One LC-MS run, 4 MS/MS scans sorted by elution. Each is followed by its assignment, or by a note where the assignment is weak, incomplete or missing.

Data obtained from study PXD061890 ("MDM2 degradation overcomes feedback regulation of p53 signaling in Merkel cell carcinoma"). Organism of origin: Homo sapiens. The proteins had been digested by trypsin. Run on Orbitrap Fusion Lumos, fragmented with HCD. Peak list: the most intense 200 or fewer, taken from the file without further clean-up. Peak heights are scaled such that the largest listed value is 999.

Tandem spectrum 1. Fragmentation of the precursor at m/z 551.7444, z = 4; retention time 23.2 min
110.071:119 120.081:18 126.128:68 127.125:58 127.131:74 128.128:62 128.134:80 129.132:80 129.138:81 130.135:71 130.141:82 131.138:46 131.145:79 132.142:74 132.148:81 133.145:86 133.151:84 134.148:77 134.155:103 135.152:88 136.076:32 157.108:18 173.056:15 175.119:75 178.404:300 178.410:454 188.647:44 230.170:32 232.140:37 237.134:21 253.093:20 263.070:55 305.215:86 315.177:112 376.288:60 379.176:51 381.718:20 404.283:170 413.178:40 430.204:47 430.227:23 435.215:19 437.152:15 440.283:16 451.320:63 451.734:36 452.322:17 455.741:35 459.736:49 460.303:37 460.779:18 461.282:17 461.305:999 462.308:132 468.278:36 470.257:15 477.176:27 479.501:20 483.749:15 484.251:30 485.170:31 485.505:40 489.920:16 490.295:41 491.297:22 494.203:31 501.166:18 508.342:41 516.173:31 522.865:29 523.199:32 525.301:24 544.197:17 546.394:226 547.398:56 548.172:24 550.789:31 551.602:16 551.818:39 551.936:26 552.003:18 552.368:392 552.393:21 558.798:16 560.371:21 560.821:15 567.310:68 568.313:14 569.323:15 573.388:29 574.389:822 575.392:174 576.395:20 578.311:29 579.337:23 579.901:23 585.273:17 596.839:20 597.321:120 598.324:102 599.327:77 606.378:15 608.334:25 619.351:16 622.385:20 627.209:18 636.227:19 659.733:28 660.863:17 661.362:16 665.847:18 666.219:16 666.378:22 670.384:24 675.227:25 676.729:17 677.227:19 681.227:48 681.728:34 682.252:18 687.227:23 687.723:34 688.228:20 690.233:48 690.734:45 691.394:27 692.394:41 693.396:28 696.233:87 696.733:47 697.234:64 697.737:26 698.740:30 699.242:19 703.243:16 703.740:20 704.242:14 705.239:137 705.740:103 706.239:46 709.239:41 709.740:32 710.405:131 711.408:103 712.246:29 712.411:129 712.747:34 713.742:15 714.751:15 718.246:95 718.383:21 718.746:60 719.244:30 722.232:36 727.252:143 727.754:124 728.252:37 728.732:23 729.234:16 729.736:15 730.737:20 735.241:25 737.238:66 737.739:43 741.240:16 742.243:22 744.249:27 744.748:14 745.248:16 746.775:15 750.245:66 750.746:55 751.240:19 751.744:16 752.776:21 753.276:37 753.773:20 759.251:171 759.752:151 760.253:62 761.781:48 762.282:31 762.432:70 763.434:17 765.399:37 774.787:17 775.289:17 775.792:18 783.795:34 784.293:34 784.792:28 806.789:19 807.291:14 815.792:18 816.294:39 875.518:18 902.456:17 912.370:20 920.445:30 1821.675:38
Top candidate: [TMTpro]-VGLIGSC[Carbamidomethyl]TNSSYEDM[Oxidation]GR and a calcium ion in place of two protons (+37.947 Da), position not fixed by the fragments
Conf.: 90%
Protein: Aconitate hydratase, mitochondrial (ACO2, Q99798)
Fragment matches: 126.128 is tag reporter; 127.125 is tag reporter; 127.131 is tag reporter; 128.128 is tag reporter; 128.134 is tag reporter; 129.132 is tag reporter; 129.138 is tag reporter; 130.135 is tag reporter; 130.141 is tag reporter; 131.138 is tag reporter; 131.145 is tag reporter; 132.142 is tag reporter; 132.148 is tag reporter; 133.145 is tag reporter; 133.151 is tag reporter; 134.148 is tag reporter; 134.155 is tag reporter; 135.152 is tag reporter; 136.076 is immonium Y; 157.108 is y1-H2O; 175.119 is y1; 232.140 is y2; 263.070 is int DM[Oxidation]; 305.215 is intact tag; 315.177 is y3-CH4SO; 376.288 is a1; 379.176 is y3; 404.283 is b1; 430.204 is y4-CH4SO; 461.305 is b2; 462.308 is b2 isotope; 477.176 is y4-NH3; 494.203 is y4; 546.394 is a3; 547.398 is a3 isotope; 548.172 is y9-NH3++; 574.389 is b3; 575.392 is b3 isotope; 576.395 is b3 2nd isotope; 687.227 is y11++; 687.723 is y11++ isotope; 688.228 is y11++ 2nd isotope; 698.740 is y12-CH4SO++; 699.242 is y12-CH4SO++ isotope; 722.232 is y12-NH3++; 727.252 is y13-CH4SO++; 727.754 is y13-CH4SO++ isotope; 728.252 is y13-CH4SO++ 2nd isotope; 730.737 is y12++; 750.245 is y13-H2O++; 750.746 is y13-H2O++ isotope; 759.251 is y13++; 759.752 is y13++ isotope; 760.253 is y6-CH4SO; 783.795 is y14-CH4SO++; 784.293 is y14-CH4SO++ isotope; 784.792 is y14-CH4SO++ 2nd isotope; 806.789 is y14-H2O++; 807.291 is y14-H2O++ isotope; 815.792 is y14++

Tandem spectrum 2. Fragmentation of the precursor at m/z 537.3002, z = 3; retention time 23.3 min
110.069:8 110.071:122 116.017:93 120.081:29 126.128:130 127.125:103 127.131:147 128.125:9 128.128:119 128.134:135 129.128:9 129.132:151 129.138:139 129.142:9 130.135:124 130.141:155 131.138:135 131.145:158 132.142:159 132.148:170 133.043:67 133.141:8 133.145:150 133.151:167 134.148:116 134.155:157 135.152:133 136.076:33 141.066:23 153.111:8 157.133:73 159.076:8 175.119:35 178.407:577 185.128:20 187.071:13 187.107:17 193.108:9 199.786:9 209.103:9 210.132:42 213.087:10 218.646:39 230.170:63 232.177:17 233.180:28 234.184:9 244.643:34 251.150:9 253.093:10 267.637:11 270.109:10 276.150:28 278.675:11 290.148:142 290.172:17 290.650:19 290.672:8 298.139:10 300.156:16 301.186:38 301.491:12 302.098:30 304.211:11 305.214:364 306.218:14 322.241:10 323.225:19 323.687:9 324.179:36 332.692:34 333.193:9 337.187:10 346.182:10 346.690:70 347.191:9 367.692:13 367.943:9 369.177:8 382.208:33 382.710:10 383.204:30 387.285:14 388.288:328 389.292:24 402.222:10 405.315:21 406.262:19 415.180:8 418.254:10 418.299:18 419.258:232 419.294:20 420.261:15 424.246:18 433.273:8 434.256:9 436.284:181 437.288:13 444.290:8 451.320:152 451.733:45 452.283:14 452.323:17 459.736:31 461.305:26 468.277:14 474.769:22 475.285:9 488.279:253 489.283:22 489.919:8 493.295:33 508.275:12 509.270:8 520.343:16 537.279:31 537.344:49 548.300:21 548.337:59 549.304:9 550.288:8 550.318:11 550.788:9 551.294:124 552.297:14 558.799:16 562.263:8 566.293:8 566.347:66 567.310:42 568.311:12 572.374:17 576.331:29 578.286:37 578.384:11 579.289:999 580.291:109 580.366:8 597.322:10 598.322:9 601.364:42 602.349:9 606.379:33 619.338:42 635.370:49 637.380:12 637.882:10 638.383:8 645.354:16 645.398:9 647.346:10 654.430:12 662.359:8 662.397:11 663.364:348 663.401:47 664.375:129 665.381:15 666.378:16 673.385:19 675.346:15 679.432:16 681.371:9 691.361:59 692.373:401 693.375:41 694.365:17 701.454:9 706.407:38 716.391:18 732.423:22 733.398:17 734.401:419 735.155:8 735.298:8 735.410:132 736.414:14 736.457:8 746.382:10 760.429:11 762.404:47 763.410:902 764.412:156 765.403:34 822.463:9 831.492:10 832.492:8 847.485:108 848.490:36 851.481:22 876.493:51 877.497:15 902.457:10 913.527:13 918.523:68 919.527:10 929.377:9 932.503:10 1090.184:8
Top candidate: [TMTpro]-NC[Carbamidomethyl]LALAD[Dehydrated]DK[TMTpro]
Conf.: 80%
Close rivals: [TMTpro]-NC[Carbamidomethyl]LALADD[Dehydrated]K[TMTpro] [5%]
These differ only in where the modification sits.
Protein: Core histone macro-H2A.1 (MACROH2A1, O75367)
Fragment matches for the first candidate: 126.128 is tag reporter; 127.125 is tag reporter; 127.131 is tag reporter; 128.125 is tag reporter; 128.128 is tag reporter; 128.134 is tag reporter; 129.128 is tag reporter; 129.132 is tag reporter; 129.138 is tag reporter; 129.142 is tag reporter; 130.135 is tag reporter; 130.141 is tag reporter; 131.138 is tag reporter; 131.145 is tag reporter; 132.142 is tag reporter; 132.148 is tag reporter; 133.043 is immonium C(cam); 133.141 is tag reporter; 133.145 is tag reporter; 133.151 is tag reporter; 134.148 is tag reporter; 134.155 is tag reporter; 135.152 is tag reporter; 157.133 is int LA-CO; 185.128 is int LA; 305.214 is intact tag; 306.218 is intact tag isotope; 419.258 is b1; 420.261 is b1 isotope; 424.246 is y5++; 451.320 is y1; 452.323 is y1 isotope; 548.337 is y2-H2O; 551.294 is a2; 552.297 is a2 isotope; 562.263 is b2-NH3; 566.347 is y2; 579.289 is b2; 580.291 is b2 isotope; 645.354 is y3-H2O; 663.364 is y3; 675.346 is b3-NH3; 692.373 is b3; 693.375 is b3 isotope; 716.391 is y4-H2O; 734.401 is y4; 735.410 is a4; 736.414 is a4 isotope; 746.382 is b4-NH3; 763.410 is b4; 764.412 is b4 isotope; 847.485 is y5; 848.490 is y5 isotope; 876.493 is b5; 877.497 is b5 isotope; 918.523 is y6; 919.527 is y6 isotope

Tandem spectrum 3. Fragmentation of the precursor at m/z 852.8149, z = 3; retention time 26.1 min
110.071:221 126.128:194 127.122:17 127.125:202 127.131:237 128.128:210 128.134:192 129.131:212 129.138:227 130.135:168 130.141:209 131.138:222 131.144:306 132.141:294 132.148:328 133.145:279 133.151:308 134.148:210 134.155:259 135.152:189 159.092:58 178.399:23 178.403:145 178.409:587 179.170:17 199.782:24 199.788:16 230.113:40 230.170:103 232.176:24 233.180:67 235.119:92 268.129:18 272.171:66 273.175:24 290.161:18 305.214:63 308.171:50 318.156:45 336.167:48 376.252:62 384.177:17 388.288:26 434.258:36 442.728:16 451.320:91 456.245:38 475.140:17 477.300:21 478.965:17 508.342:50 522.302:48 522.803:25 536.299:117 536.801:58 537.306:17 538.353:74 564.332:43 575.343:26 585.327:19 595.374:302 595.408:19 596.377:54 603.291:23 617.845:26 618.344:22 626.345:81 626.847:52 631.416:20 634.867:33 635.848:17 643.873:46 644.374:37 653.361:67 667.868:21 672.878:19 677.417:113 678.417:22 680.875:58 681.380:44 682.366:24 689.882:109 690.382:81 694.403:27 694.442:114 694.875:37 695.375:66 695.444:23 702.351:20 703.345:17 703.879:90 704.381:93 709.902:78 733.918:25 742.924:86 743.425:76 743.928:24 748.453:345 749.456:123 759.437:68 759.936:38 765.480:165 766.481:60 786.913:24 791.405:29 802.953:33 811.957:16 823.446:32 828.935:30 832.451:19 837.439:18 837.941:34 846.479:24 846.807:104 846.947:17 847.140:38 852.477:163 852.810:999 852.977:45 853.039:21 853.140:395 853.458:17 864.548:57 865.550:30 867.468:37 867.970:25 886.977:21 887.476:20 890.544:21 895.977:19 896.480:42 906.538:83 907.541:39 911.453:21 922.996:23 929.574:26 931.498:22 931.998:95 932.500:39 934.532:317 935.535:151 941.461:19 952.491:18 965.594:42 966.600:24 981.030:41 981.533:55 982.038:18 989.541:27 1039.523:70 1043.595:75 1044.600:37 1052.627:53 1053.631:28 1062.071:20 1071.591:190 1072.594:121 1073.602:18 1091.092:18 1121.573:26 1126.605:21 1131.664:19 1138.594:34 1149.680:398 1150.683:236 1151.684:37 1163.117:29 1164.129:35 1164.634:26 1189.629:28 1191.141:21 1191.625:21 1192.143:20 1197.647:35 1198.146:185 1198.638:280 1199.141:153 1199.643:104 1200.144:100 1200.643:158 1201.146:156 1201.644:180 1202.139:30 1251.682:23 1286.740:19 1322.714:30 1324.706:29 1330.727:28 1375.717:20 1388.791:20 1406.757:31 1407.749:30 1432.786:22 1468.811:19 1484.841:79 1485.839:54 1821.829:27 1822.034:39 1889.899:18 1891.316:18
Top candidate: [TMTpro]-ATSLAWHPTHPSTVAVGSK[TMTpro] via the M+1 peak
Conf.: 99%
Monoisotopic mass: 2554.4153 Da; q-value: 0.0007; Protein: DNA damage-binding protein 2 (DDB2, Q92466); Stretches of unproven order: none
Fragment matches: 110.071 is immonium H; 126.128 is tag reporter; 127.122 is tag reporter; 127.125 is tag reporter; 127.131 is tag reporter; 128.128 is tag reporter; 128.134 is tag reporter; 129.131 is tag reporter; 129.138 is tag reporter; 130.135 is tag reporter; 130.141 is tag reporter; 131.138 is tag reporter; 131.144 is tag reporter; 132.141 is tag reporter; 132.148 is tag reporter; 133.145 is tag reporter; 133.151 is tag reporter; 134.148 is tag reporter; 134.155 is tag reporter; 135.152 is tag reporter; 159.092 is immonium W; 235.119 is int HP; 305.214 is intact tag; 318.156 is int HPT-H2O; 336.167 is int HPT; 376.252 is b1; 451.320 is y1; 456.245 is int PSTVA; 477.300 is b2; 536.299 is b7++; 536.801 is b7++ isotope; 537.306 is b7++ 2nd isotope; 538.353 is y2; 564.332 is b3; 575.343 is y9++; 595.374 is y3; 596.377 is y3 isotope; 626.345 is b9-H2O++; 626.847 is b9-H2O++ isotope; 634.867 is y10-H2O++; 643.873 is y10++; 644.374 is y10++ isotope; 677.417 is b4; 678.417 is b4 isotope; 694.403 is y11++; 694.442 is y4; 694.875 is b10-H2O++; 695.375 is b10-H2O++ isotope; 695.444 is y4 isotope; 703.879 is b10++; 704.381 is b10++ isotope; 733.918 is y12-H2O++; 742.924 is y12++; 743.425 is y12++ isotope; 743.928 is y12++ 2nd isotope; 748.453 is b5; 749.456 is b5 isotope; 765.480 is y5; 766.481 is y5 isotope; 786.913 is b12-H2O++; 837.439 is b13-H2O++; 837.941 is b13-H2O++ isotope; 846.479 is prec-H2O+++; 846.807 is prec-NH3+++; 847.140 is prec-NH3+++ isotope; 852.477 is prec+++; 852.810 is prec+++ isotope; 853.140 is prec+++ 2nd isotope; 864.548 is y6; 865.550 is y6 isotope; 886.977 is b14-H2O++; 887.476 is b14-H2O++ isotope; 895.977 is b14++; 896.480 is b14++ isotope; 906.538 is a6; 907.541 is a6 isotope; 931.498 is b15++; 931.998 is b15++ isotope; 932.500 is b15++ 2nd isotope; 934.532 is b6; 935.535 is b6 isotope; 965.594 is y7; 966.600 is y7 isotope; 981.030 is b16++; 981.533 is b16++ isotope; 982.038 is b16++ 2nd isotope; 1043.595 is a7; 1044.600 is a7 isotope; 1052.627 is y8; 1053.631 is y8 isotope; 1071.591 is b7; 1072.594 is b7 isotope; 1073.602 is b7 2nd isotope; 1131.664 is y9-H2O; 1149.680 is y9; 1150.683 is y9 isotope; 1151.684 is y9 2nd isotope; 1251.682 is b9-H2O; 1286.740 is y10; 1406.757 is b10; 1407.749 is b10 isotope; 1484.841 is y12; 1485.839 is y12 isotope

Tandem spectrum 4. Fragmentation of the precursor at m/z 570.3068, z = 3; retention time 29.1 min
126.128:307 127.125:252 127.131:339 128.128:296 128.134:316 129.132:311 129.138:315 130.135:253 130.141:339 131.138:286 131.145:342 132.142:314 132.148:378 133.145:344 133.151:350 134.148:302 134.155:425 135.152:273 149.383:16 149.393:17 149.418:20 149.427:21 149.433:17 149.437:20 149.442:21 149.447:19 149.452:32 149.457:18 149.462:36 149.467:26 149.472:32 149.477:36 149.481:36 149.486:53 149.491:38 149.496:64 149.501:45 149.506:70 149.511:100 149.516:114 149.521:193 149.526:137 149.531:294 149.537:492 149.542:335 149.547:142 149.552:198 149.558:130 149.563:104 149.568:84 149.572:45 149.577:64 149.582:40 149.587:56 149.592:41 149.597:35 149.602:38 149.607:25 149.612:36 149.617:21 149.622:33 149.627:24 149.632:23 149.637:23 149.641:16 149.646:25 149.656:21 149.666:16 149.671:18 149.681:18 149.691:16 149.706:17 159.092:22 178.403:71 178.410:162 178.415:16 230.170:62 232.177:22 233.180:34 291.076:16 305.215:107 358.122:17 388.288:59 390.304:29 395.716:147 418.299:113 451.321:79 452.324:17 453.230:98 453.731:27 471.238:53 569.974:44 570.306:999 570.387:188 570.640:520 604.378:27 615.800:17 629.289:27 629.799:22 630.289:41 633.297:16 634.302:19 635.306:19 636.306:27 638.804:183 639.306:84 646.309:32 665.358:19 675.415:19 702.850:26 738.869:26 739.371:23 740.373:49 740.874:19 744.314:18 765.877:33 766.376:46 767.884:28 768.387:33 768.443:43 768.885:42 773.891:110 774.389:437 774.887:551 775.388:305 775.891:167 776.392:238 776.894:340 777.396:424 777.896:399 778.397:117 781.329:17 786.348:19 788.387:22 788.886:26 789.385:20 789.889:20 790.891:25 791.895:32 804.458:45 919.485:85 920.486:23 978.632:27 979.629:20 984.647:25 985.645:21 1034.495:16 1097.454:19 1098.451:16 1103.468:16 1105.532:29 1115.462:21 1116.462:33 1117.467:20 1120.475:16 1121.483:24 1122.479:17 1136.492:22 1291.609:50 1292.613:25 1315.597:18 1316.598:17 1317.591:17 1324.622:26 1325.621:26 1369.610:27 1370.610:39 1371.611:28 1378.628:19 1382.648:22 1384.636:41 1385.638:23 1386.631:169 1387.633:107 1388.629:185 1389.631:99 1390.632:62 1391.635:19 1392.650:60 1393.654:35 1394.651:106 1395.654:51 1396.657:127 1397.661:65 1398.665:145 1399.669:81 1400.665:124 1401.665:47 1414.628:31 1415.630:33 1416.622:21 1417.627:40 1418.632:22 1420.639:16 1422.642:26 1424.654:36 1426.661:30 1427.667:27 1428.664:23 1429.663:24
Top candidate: unknown